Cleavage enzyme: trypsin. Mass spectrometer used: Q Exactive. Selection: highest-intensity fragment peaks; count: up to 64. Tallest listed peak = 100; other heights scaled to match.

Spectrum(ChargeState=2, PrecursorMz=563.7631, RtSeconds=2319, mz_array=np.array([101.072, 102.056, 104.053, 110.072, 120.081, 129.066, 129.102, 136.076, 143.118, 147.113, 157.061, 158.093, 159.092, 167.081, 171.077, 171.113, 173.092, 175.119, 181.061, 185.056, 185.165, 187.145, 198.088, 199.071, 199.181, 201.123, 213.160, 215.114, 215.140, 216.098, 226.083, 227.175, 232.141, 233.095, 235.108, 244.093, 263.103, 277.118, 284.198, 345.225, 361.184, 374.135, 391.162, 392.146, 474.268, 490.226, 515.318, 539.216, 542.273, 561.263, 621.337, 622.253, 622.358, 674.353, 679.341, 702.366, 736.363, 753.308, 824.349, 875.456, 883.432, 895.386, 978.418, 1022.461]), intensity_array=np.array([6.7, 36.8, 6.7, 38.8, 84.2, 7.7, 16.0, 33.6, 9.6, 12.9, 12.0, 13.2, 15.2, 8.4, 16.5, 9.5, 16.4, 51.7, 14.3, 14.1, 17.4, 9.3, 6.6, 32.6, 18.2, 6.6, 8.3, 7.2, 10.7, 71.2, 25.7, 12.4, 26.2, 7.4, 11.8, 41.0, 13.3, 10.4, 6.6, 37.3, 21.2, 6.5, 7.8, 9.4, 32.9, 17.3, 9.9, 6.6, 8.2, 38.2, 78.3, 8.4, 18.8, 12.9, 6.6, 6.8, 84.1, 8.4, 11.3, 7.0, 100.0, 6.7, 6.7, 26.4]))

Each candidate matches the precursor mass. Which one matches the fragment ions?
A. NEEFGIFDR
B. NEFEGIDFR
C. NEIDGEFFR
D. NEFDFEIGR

D
Matched b and y ion counts: 3 for A, 5 for B, 3 for C and 10 for D.

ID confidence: 0.99
Peaks accounted for: immonium E 102.06; immonium F 120.08; int(IG-CO) 143.12; y1-NH3+ 158.09; int(IG) 171.11; y1+ 175.12; y2-NH3+ 215.11; a2+ 216.10; b2-H2O+ 226.08; y2+ 232.14; int(FD-CO) 235.11; b2+ 244.09; int(FD) 263.10; int(EF) 277.12; y3+ 345.23; b3-NH3+ 374.14; b3+ 391.16; int(EFD) 392.15; y4+ 474.27; int(EFDF) 539.22; y5+ 621.34; y6+ 736.36; y7+ 883.43; b7+ 895.39